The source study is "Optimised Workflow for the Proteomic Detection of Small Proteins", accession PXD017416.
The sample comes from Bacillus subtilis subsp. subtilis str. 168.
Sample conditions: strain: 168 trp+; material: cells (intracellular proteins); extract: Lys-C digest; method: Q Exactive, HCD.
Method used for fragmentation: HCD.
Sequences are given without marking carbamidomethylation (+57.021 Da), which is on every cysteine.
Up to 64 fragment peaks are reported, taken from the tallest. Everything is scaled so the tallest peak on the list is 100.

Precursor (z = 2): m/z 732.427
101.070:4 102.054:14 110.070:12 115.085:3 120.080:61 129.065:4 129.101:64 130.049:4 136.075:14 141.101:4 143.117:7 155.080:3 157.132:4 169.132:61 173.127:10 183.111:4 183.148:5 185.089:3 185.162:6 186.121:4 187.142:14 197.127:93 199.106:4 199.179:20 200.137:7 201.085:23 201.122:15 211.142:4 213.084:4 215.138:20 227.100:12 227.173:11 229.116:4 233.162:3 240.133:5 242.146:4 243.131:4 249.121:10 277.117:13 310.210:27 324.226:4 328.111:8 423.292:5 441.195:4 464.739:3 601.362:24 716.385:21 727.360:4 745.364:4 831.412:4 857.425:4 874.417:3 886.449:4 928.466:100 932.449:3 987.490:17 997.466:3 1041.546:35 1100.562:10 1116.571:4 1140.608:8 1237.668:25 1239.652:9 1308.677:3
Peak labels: y5 at 601.362; y6 at 716.385; y7 at 831.412; y8 at 928.466; y8(2+) at 464.739; y9 at 1041.546; y10 at 1140.608; y11 at 1237.668; b2 at 227.173; b3 at 324.226; b4 at 423.292; a2 at 199.179; int. LPV at 310.210; int. PDD at 328.111; int. LPDD at 441.195; immonium E at 102.054
Candidates, best first:
  ILPVLPDDLIERA	0.99
Modified residues: none; Calculated monoisotopic mass: 1462.8395 Da; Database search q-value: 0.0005; Protein: NADH dehydrogenase-like protein YjlD (yjlD, P80861); Position in protein: 202-214; Neutral mass: 1462.839 Da